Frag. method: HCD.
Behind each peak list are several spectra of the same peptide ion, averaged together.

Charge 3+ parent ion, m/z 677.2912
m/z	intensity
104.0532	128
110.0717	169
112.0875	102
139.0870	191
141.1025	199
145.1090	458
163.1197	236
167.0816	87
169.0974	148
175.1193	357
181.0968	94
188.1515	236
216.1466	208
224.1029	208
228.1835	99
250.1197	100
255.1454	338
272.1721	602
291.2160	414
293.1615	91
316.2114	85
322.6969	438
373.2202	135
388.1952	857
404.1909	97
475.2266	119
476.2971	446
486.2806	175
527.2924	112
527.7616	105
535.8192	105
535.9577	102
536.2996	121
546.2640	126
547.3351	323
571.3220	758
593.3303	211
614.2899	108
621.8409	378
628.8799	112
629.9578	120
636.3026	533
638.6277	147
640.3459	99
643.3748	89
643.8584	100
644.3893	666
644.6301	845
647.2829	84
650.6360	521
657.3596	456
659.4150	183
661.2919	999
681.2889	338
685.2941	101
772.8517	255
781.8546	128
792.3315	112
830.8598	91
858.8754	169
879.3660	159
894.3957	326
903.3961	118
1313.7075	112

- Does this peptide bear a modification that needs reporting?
  Yes, modified as follows: an iTRAQ 4-plex tag on the N-terminus, carbamidomethylation on C10 and phosphorylation on S12.

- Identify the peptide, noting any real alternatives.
  [iTRAQ4plex]-AGDSADMSPC[Carbamidomethyl]RS[Phospho]PTTPR 0.98

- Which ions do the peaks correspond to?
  {"y1": 175.12, "y2": 272.17, "y3": 373.22, "y5": 571.32, "y11++": 685.29, "b1": 216.15, "b3": 388.20, "b4": 475.23, "b5": 546.26, "b6": 661.29, "b7": 792.33, "b8": 879.37, "y2-NH3": 255.15, "y6-H3PO4": 640.35, "y11-H3PO4++": 636.30, "y14-H3PO4++": 772.85, "y16-H3PO4++": 858.88, "b12-H3PO4++": 681.29, "b15-H3PO4++": 830.86, "a1": 188.15, "precursor-H3PO4+++": 644.63, "immonium M": 104.05, "immonium R-NH3": 112.09, "tag ion": 145.11}